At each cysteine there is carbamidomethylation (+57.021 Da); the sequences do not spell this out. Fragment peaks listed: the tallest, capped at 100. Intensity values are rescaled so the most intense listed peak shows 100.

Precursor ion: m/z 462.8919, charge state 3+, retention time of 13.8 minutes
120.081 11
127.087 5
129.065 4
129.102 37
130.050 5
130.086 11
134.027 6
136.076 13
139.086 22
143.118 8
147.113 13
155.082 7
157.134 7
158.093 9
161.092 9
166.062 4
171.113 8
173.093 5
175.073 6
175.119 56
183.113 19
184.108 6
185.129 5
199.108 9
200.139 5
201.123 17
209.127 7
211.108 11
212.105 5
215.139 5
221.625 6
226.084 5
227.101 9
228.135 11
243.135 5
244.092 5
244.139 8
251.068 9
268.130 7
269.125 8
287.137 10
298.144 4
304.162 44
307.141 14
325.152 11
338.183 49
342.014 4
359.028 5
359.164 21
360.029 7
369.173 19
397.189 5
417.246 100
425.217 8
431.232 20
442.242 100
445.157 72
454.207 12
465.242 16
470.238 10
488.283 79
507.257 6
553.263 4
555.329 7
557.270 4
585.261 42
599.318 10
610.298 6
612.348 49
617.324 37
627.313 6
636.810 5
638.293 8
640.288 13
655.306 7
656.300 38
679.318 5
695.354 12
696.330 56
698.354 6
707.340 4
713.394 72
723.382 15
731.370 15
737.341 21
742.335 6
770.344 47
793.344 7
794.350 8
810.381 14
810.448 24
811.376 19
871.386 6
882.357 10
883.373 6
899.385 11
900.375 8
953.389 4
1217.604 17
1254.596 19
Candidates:
  N[Deamidated]SRPEANEALER (90%)
PTMs: deamidation on N1 | Chemical formula: C55H91N19O23 | Matched intensity: 35% | Bonds covered: 8 of 11 | Source protein: Chloride intracellular channel protein 4 (CLIC4, Q9Y696) | Observed mass: 1385.654 Da
Annotation: 175.12 is y1; 304.16 is y2; 417.25 is y3; 209.13 is y3++; 488.28 is y4; 617.32 is y5; 731.37 is y6; 359.16 is b3; 585.26 is b5; 656.30 is b6; 770.34 is b7; 899.39 is b8; 158.09 is y1-NH3; 287.14 is y2-NH3; 599.32 is y5-H2O; 627.31 is y11-H2O++; 638.29 is b6-H2O; 882.36 is b8-NH3; 953.39 is b9-NH3; 175.07 is a2; 557.27 is a5; 871.39 is a8; 470.24 is internal-SRPE

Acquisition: Species: Homo sapiens. Conditions of this sample: material: laser-microdissected glomeruli (FFPE kidney biopsy). The sample was digested using trypsin.